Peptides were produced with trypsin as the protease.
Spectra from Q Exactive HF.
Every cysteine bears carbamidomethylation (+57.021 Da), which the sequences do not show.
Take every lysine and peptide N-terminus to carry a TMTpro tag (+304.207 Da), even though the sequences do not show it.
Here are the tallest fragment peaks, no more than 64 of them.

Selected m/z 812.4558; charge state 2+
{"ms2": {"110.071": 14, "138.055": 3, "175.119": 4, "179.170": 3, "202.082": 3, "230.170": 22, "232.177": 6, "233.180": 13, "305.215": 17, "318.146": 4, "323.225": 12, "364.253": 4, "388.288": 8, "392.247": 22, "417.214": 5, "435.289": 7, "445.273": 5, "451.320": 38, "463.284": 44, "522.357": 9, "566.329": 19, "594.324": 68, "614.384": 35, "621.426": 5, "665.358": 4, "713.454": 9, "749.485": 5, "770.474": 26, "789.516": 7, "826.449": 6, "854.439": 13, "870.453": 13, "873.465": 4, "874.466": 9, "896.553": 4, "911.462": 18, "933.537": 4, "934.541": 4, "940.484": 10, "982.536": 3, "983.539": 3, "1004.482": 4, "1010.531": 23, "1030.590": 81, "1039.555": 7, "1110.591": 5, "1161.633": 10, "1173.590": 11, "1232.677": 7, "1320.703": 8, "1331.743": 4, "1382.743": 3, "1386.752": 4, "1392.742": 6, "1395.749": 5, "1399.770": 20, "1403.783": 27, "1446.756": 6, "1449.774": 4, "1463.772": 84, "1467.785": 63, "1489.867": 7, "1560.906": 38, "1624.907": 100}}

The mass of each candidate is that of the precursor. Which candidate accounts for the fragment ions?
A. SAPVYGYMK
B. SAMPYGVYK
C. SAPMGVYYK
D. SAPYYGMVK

Result: B, SAMPYGVYK. The b and y ion matches total 6 for A, 15 for B, 9 for C and 6 for D.

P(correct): 99%
Matched peaks: [(305.215, "cleaved tag"), (318.146, "int(PYG)"), (364.253, "a_1"), (392.247, "b_1"), (417.214, "int(PYGV)"), (435.289, "a_2"), (445.273, "b_2-H2O"), (451.320, "y_1"), (463.284, "b_2"), (566.329, "a_3"), (594.324, "b_3"), (614.384, "y_2"), (713.454, "y_3"), (770.474, "y_4"), (826.449, "a_5"), (854.439, "b_5"), (911.462, "b_6"), (933.537, "y_5"), (934.541, "y_5 M+1"), (982.536, "a_7"), (983.539, "a_7 M+1"), (1010.531, "b_7"), (1030.590, "y_6"), (1161.633, "y_7"), (1173.590, "b_8"), (1232.677, "y_8")]